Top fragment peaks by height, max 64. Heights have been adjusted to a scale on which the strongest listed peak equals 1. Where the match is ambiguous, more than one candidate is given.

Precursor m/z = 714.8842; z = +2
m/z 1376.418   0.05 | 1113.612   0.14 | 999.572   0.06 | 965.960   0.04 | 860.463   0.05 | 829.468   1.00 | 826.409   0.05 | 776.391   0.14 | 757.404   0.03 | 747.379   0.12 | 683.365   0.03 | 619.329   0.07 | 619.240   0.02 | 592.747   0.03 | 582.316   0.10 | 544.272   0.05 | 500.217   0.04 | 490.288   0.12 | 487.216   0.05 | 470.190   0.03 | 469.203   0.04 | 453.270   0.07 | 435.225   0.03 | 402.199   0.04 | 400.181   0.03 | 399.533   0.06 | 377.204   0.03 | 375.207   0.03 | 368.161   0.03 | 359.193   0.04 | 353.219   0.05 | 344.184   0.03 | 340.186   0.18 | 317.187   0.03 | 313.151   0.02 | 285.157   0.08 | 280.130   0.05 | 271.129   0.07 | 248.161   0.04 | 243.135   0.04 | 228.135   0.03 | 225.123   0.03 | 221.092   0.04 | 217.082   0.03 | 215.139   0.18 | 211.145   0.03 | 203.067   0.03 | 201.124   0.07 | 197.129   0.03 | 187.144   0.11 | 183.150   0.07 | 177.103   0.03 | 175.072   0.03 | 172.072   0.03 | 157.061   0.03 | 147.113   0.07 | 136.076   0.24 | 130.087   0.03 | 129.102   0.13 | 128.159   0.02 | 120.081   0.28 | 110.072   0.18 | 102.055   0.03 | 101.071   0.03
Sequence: SDINGLPIELETK
Probability: 99%
PTMs: none; Molecular formula: C62H105N15O23; Precursor error: +2.1 ppm; Share of listed intensity explained: 49%; Cleavages seen: 10 of 12; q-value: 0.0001
Labelled peaks: 829.468 [y7], 340.186 [internal-PIE], 1113.612 [y10], 129.102 [y1-H2O], 490.288 [y4], 582.316 [internal-PIELE], 285.157 [internal-ING], 453.270 [internal-LPIE], 619.329 [y5], 147.113 [y1], 999.572 [y9], 487.216 [b5], 359.193 [y3-H2O], 469.203 [b5-H2O], 248.161 [y2], 102.055 [imm E], 470.190 [b5-NH3], 377.204 [y3], 203.067 [b2], 683.365 [internal-PIELET], 344.184 [internal-LET], 130.087 [y1-NH3], 400.181 [internal-DING], 175.072 [a2]

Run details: Sample organism: Schistosoma mansoni. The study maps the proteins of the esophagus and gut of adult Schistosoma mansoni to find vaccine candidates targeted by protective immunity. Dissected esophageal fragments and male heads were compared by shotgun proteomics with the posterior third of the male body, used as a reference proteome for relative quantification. Sample details: material: esophageal fragment; time: adult, 45 days after mouse infection. The digesting enzyme was trypsin.